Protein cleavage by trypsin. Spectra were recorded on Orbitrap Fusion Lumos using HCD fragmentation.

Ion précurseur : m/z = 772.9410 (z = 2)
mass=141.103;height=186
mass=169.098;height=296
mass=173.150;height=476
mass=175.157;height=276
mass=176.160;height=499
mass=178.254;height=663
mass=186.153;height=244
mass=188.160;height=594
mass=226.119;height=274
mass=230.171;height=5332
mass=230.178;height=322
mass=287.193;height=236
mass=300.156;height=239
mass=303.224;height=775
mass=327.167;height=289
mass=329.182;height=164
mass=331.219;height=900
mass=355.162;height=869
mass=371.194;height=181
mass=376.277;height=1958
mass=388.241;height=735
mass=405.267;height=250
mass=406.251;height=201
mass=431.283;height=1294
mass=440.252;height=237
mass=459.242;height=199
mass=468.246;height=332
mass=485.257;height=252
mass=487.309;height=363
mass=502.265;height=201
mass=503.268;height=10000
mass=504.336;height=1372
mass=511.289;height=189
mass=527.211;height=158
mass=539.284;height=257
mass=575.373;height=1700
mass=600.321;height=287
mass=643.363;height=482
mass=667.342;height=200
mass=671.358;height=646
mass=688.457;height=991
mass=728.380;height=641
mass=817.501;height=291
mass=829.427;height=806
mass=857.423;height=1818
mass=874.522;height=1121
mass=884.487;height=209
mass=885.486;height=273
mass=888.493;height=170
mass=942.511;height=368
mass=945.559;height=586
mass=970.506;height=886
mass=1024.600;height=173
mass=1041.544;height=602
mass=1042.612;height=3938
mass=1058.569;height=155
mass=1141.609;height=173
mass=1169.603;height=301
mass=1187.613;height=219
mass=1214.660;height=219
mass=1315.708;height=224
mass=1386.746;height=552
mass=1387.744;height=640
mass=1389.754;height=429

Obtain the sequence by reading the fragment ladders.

With a charge of 2+, the precursor at m/z 772.9410 amounts to 1543.867 Da as a neutral molecule.

From the C-terminus, the y series, with water plus one proton (19.018) as its origin:
y1 376.277: +357.259 = K(+229.16)
y2 504.336: +128.059 = Q
y3 575.373: +71.037 = A
y4 688.457: +113.084 = L/I
y5 817.501: +129.044 = E
y6 874.522: +57.021 = G
y7 945.559: +71.037 = A
y8 1042.612: +97.053 = P
y10 1214.660: +172.048 = a gap consistent with D + G
From the end of the y ladder to the whole peptide (MH+): 330.21 = T with the terminal +229.16

Start at 1.007 (a proton) and follow the b series from the N-terminus:
b1 331.219: +330.212 = T with the terminal +229.16
b2 388.241: +57.022 = G
b3 503.268: +115.027 = D
b4 600.321: +97.053 = P
b5 671.358: +71.037 = A
b6 728.380: +57.022 = G
b7 857.423: +129.043 = E
b8 970.506: +113.083 = L/I
b9 1041.544: +71.038 = A
b10 1169.603: +128.059 = Q
Beyond the last b ion, up to the whole peptide (MH+, less water): 357.26 = K(+229.16)

Matched peptide: (tmt)-TGDPAGELAQK(tmt). Calculated mass: 1543.861 Da. Telling L from I takes more than these masses.

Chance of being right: 99%
Assigned peaks: 503.27 b3; 230.17 cleaved tag; 1042.61 y8; 376.28 y1; 857.42 b7; 575.37 y3; 504.34 y2; 874.52 y6; 688.46 y4; 331.22 b1; 970.51 b8; 355.16 int PAGE; 829.43 a7; 303.22 a1; 388.24 b2; 671.36 b5; 728.38 b6; 1041.54 b9; 945.56 y7; 643.36 a5; 942.51 a8; 487.31 y2-NH3; 468.25 int PAGEL; 1169.60 b10; 169.10 int PA; 817.50 y5; 600.32 b4; 226.12 int PAG; 539.28 int PAGELA; 485.26 b3-H2O; 300.16 int GEL; 1214.66 y10; 141.10 int PA-CO; 371.19 int AGEL; 1141.61 a10; 1024.60 y8-H2O